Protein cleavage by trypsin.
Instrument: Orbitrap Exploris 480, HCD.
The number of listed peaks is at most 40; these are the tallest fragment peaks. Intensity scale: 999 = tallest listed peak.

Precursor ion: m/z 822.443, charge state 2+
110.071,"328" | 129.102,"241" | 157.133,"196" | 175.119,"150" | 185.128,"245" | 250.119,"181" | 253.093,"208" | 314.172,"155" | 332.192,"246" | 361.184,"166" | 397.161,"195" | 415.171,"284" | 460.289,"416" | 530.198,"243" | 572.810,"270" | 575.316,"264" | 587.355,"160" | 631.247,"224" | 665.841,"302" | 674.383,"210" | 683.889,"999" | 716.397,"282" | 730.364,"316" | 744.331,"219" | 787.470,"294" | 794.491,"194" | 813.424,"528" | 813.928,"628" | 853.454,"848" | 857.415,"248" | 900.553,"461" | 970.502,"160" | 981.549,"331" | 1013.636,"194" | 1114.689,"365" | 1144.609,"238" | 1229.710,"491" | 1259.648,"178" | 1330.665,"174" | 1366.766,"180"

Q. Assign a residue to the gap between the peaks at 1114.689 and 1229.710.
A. Peak-to-peak difference 115.021; matches aspartate (D), residue mass 115.027.

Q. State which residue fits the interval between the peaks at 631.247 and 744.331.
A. The gap equals 113.084 and corresponds to leucine or isoleucine (L/I), which has a residue mass of 113.084.

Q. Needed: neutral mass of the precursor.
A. The m/z less the proton mass (1.00728), all multiplied by 2, is 1642.871 Da.

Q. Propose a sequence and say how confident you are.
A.
1. NYHDTILLVDKGQK, probability 0.99

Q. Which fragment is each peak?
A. 683.889 y12++ | 813.928 p-NH3++ | 1229.710 y11 | 900.553 y8 | 460.289 y4 | 1114.689 y10 | 110.071 immonium H | 787.470 y7 | 415.171 b3 | 575.316 y5 | 857.415 b7 | 332.192 y3 | 530.198 b4 | 129.102 y1-H2O | 631.247 b5 | 744.331 b6 | 674.383 y6 | 253.093 internal-HD | 397.161 b3-H2O | 1013.636 y9 | 250.119 a2 | 1366.766 y12 | 970.502 b8
Looks chimeric with: ALEADYKHELIGER [z=2] - 175.119 y1 | 185.128 b2 | 314.172 b3 | 361.184 y3 | 587.355 y5 | 716.397 y6 | 853.454 y7 | 981.549 y8 | 1144.609 y9